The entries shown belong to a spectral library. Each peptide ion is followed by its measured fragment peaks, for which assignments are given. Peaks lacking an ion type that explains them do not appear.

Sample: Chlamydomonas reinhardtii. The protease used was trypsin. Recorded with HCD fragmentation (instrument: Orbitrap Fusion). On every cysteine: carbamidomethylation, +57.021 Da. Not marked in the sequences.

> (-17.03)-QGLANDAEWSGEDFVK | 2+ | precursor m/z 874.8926
147.113 <34%> y1
246.181 <23%> y2
254.150 <25%> a3
301.114 <28%> int(AND)
325.187 <25%> a4
353.182 <19%> b4
508.276 <32%> y4
565.225 <57%> b6-NH3
582.252 <45%> b6
694.341 <35%> y6
781.375 <100%> y7
967.452 <63%> y8
1167.531 <19%> y10
Confidence in the match: confident, 99%

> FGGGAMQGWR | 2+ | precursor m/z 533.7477
120.081 <100%> Imm-F
175.119 <25%> y1
177.102 <21%> a2
205.097 <23%> b2
418.219 <27%> y3
546.278 <25%> y4
677.319 <58%> y5
805.377 <14%> y7
862.399 <59%> y8
919.420 <90%> y9
Confidence in the match: confident, 99%

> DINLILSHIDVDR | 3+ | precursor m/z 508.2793
175.119 <12%> y1
199.180 <10%> int(LI-CO)
200.139 <28%> int(IN-CO)
201.123 <100%> a2
225.097 <8%> int(SH)
227.175 <5%> int(LI)
228.134 <24%> int(IN)
229.118 <15%> b2
338.182 <6%> int(LSH)
341.218 <12%> int(INL)
343.161 <11%> b3
366.177 <5%> int(HID)
377.695 <21%> y6(2+)
389.214 <15%> y3
412.205 <5%> y7-H2O(2+)
421.211 <14%> y7(2+)
477.753 <20%> y8(2+)
504.241 <11%> y4
534.295 <29%> y9(2+)
590.838 <8%> y10(2+)
617.325 <20%> y5
639.343 <9%> y11-NH3(2+)
647.859 <34%> y11(2+)
754.384 <14%> y6
841.416 <23%> y7
954.499 <24%> y8
1067.585 <10%> y9
Confidence in the match: confident, 99%